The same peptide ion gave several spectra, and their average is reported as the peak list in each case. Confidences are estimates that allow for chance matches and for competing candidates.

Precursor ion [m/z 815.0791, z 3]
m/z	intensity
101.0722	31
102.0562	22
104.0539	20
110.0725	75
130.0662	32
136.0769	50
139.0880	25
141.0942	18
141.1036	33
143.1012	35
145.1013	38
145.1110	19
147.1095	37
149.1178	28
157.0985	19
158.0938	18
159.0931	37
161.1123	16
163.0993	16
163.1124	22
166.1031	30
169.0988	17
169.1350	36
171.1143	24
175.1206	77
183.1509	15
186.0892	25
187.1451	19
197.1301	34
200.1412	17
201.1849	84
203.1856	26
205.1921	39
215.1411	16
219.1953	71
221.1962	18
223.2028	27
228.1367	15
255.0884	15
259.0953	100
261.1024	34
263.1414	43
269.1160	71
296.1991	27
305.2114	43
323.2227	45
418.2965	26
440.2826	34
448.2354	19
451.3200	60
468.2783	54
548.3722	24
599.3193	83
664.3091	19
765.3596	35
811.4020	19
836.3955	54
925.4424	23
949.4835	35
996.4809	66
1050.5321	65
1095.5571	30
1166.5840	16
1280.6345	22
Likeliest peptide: (+304.21)-YMPN(+0.98)GGAVANITLATSESWR (confidence 0.99)
Modified residues: an iTRAQ 8-plex tag on the N-terminus and deamidation on N4 | Molecular formula: C100[13C]7H167N28[15N]O34S | Share of listed intensity explained: 39% | Backbone bonds with an ion: 15 of 19 | Order not shown by the fragments: P3-N4, S16-E17, S18-W19
Peak assignments:
599.32	b(2)
175.12	y(1)
996.48	b(7)
1050.53	y(9)
836.40	y(7)
468.28	b(1)
136.08	imm(Y)
305.21	tag ion
159.09	imm(W)
949.48	y(8)
765.36	y(6)
440.28	a(1)
1095.56	b(8)
186.09	int(GGA)
925.44	b(6)
1280.63	b(10)
102.06	imm(E)
104.05	imm(M)
448.24	y(3)
811.40	b(4)
664.31	y(5)
158.09	y(1)-NH3
1166.58	b(9)
228.14	int(GAV)

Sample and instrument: Sample: Escherichia coli. The data were collected using HCD fragmentation.